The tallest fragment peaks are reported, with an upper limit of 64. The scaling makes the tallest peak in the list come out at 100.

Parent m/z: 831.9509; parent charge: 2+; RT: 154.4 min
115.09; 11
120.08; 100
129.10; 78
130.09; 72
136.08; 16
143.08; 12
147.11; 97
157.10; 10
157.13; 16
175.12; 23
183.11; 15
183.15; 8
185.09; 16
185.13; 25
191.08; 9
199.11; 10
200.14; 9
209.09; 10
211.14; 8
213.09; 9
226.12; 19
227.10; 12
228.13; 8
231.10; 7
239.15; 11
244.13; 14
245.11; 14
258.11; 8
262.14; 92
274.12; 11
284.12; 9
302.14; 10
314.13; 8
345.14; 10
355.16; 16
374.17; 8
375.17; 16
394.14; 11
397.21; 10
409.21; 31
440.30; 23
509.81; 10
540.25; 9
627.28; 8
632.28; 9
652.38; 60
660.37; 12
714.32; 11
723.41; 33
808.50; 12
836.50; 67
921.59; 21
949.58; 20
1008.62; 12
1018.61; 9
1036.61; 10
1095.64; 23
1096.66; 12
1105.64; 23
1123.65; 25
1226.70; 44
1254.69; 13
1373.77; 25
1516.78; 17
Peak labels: 147.11 is y1+ +K | 262.14 is y2+ +D | 409.21 is y3+ +F | 540.25 is y4+ +M | 627.28 is y5+ +S | 714.32 is y6+ +S | 185.13 is b2+ +LA | 440.30 is b4+ +VR | 652.38 is b6+ +PD | 723.41 is b7+ +A | 836.50 is b8+ +L | 949.58 is b9+ +L | 1036.61 is b10+ +S | 1123.65 is b11+ +S | 1254.69 is b12+ +M | 1516.78 is b14+ +FD | 129.10 is y1-H2O+ | 130.09 is y1-NH3+ | 244.13 is y2-H2O+ | 245.11 is y2-NH3+ | 1018.61 is b10-H2O+ | 509.81 is b10-H2O++ | 1105.64 is b11-H2O+ | 157.13 is a2+ | 808.50 is a8+ | 921.59 is a9+ | 1008.62 is a10+ | 1226.70 is a12+ | 185.09 is int. PD-CO | 213.09 is int. PD | 284.12 is int. PDA | 394.14 is int. MFD | 397.21 is int. PDAL | 120.08 is Imm-F
Assignment: LAVRPDALLSSMFDK (99%)
Elemental formula: C74H123N19O22S; Mass error: +3.7 ppm; Backbone bonds with an ion: 11 of 14; Protein's organism: Chlamydomonas reinhardtii; Order not fixed by the main ion series: L1-A2, V3-R4, P5-D6

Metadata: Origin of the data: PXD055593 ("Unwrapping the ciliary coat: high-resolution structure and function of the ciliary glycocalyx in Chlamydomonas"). The specimen is from Chlamydomonas reinhardtii. Sample conditions: strain: M32; genotype: wild type; material: isolated cilia. Proteolysis was carried out with trypsin. MS instrument: Q Exactive HF | fragmentation: HCD.